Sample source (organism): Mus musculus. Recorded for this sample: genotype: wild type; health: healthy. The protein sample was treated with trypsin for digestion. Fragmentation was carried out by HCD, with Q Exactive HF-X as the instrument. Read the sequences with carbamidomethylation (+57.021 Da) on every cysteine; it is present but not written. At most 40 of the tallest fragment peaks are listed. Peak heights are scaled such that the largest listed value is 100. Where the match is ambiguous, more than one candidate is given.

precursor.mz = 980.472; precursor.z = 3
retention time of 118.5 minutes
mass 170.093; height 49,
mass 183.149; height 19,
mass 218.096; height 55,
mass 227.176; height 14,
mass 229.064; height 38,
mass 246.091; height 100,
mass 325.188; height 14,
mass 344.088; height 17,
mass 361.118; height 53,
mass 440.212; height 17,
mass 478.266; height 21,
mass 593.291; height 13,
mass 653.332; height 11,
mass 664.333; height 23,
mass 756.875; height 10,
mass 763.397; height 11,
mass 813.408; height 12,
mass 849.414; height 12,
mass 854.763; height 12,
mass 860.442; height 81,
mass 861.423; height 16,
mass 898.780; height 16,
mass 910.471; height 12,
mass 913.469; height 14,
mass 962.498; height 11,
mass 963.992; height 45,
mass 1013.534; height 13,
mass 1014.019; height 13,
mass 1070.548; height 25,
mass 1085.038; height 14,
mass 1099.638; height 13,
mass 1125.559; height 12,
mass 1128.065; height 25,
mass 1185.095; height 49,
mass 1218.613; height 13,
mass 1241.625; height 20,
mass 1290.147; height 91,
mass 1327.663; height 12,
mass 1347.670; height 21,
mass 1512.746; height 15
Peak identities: 478.266 is y3, 593.291 is y4, 664.333 is y5, 763.397 is y6, 910.471 is y7, 1327.663 is y11, 1512.746 is y13, 756.875 is y13 2+, 813.408 is y14 2+, 913.469 is y16 2+, 963.992 is y17 2+, 1013.534 is y18 2+, 1070.548 is y19 2+, 1128.065 is y20 2+, 1185.095 is y21 2+, 1241.625 is y22 2+, 1290.147 is y23 2+, 860.442 is y23 3+, 1347.670 is y24 2+, 898.780 is y24 3+, 246.091 is b2, 361.118 is b3, 229.064 is b2-NH3, 344.088 is b3-NH3, 218.096 is a2, 227.176 is int(LL), 325.188 is int(PLN), 440.212 is int(DPLN)
What it could be:
* NMDPLNDNVTSLLNASSDKFVADLW(diox)K (prob. 0.90)
PTMs: dioxidation on W25; Theoretical neutral mass: 2938.4019 Da; Bond coverage: 17 of 25; From protein: Myosin-11 (Myh11, O08638); Position in protein: 595-620; Species: Mus musculus; Observed mass: 2938.394 Da